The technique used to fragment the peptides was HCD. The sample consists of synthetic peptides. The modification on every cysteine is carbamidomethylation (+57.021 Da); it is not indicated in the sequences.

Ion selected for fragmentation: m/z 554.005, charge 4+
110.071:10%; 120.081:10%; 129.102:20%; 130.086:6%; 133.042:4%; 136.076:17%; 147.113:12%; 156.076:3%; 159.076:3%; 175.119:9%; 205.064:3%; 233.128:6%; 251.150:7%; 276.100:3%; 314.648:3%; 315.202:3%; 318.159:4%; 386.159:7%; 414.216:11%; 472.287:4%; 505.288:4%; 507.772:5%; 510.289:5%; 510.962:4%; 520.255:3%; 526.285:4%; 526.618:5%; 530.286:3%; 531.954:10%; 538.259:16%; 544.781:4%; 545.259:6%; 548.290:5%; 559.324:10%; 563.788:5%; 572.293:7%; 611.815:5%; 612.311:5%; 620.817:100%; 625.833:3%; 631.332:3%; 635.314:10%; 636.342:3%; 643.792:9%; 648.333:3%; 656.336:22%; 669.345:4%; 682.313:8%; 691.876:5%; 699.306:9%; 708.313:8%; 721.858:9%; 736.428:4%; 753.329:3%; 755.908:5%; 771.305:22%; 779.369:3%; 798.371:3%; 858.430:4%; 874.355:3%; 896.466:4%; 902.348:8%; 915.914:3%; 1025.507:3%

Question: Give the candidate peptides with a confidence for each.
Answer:
1. TGSHCLDMAPERPSDSPSLR (99%)

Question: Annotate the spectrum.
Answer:
ion	m/z
y1	175.119
y4	472.287
y5	559.324
y8	858.430
y9++	507.772
y10++	572.293
y11++	620.817
y11+++	414.216
y12++	656.336
y13++	721.858
y14++	779.369
y16++	915.914
b2	159.076
b7	771.305
b7++	386.159
b8	902.348
y11-H2O++	611.815
y11-NH3++	612.311
a8	874.355
int PERPSD	682.313
H immonium	110.071
C(cam) immonium	133.042

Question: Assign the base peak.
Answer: The annotation at m/z 620.817 is y11++, which stands for the last 11 residues (PERPSDSPSLR), charge 2+.